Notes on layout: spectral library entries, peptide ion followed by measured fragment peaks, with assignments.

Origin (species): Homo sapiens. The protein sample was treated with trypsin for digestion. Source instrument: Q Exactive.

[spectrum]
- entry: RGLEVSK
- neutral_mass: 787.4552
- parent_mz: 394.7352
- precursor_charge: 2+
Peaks
143.117   8.9%
147.112   16.1% = y(1)
155.080   2.0%
157.083   5.6%
157.095   1.6%
159.090   1.6%
170.059   2.3%
170.091   1.3%
171.112   6.1%
173.128   7.8%
175.118   16.3%
187.143   13.1%
197.127   2.1%
199.107   2.6%
199.178   1.2%
200.138   3.1%
201.123   5.0%
213.088   1.4%
213.144   2.1%
214.129   3.2% = b(2)
215.138   1.8%
216.133   7.8% = y(2)-18
219.079   1.3%
221.128   1.6%
226.118   2.1%
230.113   3.9%
234.144   17.9% = y(2)
244.092   1.4%
259.165   6.3%
260.169   15.6%
261.109   3.1%
327.212   5.9% = b(3)
333.214   3.4% = y(3)
349.182   3.1%
363.201   2.2%
375.197   1.6%
386.227   2.7%
408.225   1.8%
416.225   1.9%
428.265   8.2%
429.251   1.9%
439.228   2.0% = b(4)-17
456.255   74.5% = b(4)
464.243   1.5%
500.282   17.1%
511.300   1.2%
527.328   23.4% = a(5)
536.797   1.3%
546.326   1.3%
555.322   40.6% = b(5)
571.314   4.1%
574.294   1.5%
576.294   8.4%
588.310   9.1%
598.362   1.8%
614.360   15.8% = a(6)
617.308   1.2%
624.343   4.4% = b(6)-18
642.354   24.0% = b(6)
652.339   2.9%
660.359   9.5%
674.382   4.4%
788.460   100.0% = parent
944.484   5.1%
How sure: 98%